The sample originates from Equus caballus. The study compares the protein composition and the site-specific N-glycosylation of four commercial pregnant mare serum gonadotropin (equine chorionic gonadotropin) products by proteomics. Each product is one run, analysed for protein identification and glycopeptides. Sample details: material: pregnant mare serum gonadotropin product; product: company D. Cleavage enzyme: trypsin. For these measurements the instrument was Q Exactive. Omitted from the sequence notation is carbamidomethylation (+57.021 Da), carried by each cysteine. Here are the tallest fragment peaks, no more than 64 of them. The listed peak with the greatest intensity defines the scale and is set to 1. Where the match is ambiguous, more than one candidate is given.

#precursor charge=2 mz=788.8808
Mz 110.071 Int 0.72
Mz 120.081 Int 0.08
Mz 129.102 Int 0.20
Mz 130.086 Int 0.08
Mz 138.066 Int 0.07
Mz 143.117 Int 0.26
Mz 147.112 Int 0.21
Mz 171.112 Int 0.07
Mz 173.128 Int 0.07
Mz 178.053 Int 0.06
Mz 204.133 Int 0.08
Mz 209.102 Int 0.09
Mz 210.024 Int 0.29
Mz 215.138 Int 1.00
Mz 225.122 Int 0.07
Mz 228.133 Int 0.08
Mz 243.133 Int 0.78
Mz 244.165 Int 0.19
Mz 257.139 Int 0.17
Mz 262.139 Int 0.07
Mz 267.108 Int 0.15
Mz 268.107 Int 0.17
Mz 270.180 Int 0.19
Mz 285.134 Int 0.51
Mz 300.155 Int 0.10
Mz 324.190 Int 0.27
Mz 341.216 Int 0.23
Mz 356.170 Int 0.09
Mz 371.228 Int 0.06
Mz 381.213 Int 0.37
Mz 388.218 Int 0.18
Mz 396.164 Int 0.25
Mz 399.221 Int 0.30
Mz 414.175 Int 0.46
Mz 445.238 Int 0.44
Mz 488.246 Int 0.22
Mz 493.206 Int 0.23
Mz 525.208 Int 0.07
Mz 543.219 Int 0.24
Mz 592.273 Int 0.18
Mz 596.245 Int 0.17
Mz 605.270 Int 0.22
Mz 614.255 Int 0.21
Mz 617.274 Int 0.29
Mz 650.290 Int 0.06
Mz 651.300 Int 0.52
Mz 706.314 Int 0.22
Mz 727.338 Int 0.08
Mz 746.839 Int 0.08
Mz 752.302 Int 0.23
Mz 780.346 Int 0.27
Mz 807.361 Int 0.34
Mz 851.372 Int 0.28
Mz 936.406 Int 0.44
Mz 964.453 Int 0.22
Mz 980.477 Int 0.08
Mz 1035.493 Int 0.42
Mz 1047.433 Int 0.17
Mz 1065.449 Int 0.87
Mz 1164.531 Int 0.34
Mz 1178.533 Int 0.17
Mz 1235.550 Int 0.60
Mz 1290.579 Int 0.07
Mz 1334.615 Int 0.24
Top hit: EIVGIEETTCGPSGK (almost certain, 99%)
Monoisotopic mass: 1575.7450 Da
Backbone bonds with an ion: 12 of 14
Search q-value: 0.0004
From protein: Selectin L (SELL, F7E0Z9)
Taxon: Equus caballus
Peaks accounted for: 147.112 is y1 +K; 204.133 is y2 +G; 388.218 is y4 +PS; 445.238 is y5 +G; 605.270 is y6 +C; 706.314 is y7 +T; 807.361 is y8 +T; 936.406 is y9 +E; 1065.449 is y10 +E; 1178.533 is y11 +I; 1235.550 is y12 +G; 1334.615 is y13 +V; 243.133 is b2 +EI; 399.221 is b4 +VG; 129.102 is y1-H2O; 130.086 is y1-NH3; 1047.433 is y10-H2O; 225.122 is b2-H2O; 324.190 is b3-H2O; 381.213 is b4-H2O; 215.138 is a2; 371.228 is a4; 143.117 is GI-CO internal; 171.112 is GI internal; 270.180 is IVG internal; 300.155 is GIE internal